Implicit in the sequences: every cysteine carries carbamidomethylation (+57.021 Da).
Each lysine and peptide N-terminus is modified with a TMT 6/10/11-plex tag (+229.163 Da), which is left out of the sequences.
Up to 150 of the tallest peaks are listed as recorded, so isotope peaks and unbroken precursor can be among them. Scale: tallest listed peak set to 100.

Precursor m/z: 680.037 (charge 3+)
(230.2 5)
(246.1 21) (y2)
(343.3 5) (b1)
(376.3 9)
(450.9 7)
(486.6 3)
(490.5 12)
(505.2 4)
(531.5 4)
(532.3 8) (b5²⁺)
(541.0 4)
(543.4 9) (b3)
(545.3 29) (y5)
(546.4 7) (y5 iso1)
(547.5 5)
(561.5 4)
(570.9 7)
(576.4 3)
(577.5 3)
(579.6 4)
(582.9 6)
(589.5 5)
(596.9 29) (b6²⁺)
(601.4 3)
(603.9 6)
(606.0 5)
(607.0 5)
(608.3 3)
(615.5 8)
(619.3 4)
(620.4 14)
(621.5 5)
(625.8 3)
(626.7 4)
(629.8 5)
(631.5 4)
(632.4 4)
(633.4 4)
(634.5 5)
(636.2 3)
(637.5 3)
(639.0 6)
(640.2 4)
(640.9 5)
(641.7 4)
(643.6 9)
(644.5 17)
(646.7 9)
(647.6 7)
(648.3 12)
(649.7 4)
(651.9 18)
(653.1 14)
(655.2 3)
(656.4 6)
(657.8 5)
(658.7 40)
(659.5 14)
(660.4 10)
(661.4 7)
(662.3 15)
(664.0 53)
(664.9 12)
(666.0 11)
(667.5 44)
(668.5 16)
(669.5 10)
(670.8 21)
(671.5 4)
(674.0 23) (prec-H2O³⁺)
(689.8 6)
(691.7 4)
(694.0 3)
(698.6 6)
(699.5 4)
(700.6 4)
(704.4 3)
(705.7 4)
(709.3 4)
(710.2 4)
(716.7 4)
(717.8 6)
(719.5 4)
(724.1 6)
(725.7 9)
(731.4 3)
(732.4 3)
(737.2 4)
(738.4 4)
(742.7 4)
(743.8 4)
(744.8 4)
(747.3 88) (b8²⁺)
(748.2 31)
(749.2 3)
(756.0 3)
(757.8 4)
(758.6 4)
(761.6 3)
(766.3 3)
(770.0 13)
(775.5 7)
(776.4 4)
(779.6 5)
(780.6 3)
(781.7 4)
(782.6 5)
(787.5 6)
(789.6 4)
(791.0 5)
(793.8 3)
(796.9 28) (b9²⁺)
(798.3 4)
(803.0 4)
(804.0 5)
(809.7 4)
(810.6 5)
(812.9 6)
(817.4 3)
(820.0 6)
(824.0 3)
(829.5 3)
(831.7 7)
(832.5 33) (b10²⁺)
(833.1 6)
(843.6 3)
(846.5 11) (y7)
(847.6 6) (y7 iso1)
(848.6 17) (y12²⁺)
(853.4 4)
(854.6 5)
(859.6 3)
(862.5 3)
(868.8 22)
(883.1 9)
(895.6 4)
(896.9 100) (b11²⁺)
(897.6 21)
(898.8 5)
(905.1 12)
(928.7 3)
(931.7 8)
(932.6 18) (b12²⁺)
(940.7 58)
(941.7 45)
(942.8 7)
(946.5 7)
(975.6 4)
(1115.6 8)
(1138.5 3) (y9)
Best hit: LAEKYEWDVAEAR
Estimated confidence: 0.99
Neutral mass: 2037.089 Da
Specificity: one end was not made by the enzyme
Residues whose order the peaks leave open: A2-E3, W7-D8

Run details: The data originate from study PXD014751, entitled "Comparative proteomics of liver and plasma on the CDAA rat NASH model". The material is from Rattus norvegicus. Protein digestion was performed with trypsin. The measurements used Orbitrap Fusion Lumos as the mass spectrometer and CID for fragmentation. Fragment m/z values are accurate only to about 0.5.